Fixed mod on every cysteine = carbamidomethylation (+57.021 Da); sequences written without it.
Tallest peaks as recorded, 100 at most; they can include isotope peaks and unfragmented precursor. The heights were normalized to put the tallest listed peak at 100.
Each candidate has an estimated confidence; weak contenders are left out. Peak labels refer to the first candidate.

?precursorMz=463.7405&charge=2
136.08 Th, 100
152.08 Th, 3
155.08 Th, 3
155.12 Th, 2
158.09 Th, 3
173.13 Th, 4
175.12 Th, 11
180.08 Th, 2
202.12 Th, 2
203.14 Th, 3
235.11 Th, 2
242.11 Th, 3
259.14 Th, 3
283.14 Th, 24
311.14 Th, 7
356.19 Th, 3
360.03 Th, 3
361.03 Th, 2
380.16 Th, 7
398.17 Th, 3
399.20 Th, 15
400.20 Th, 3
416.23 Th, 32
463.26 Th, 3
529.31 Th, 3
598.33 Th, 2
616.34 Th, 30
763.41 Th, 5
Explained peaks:
- Y immonium, 136.08
- internal-PG, 155.08
- y1-NH3, 158.09
- y1, 175.12
- internal-FS, 235.11
- internal-PGS, 242.11
- a2, 283.14
- b2, 311.14
- b3-H2O, 380.16
- b3, 398.17
- y4-NH3, 399.20
- y4-NH3 isotope, 400.20
- y4, 416.23
- y5, 529.31
- y6-H2O, 598.33
- y6, 616.34
- y7, 763.41
Proposed peptides:
1) YFSIPGSR [0.99]
Monoisotopic mass: 925.4658 Da
Explained intensity: 89%
Measured neutral mass: 925.466 Da

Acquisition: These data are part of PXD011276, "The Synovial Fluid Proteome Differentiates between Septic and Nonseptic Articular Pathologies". The origin of the sample is Equus caballus. Sample conditions: material: synovial fluid; health: osteochondrosis; extract: ProteoMiner low-abundance protein enrichment, on-bead tryptic digest. Proteins were proteolysed with trypsin. For these measurements the instrument was Q Exactive.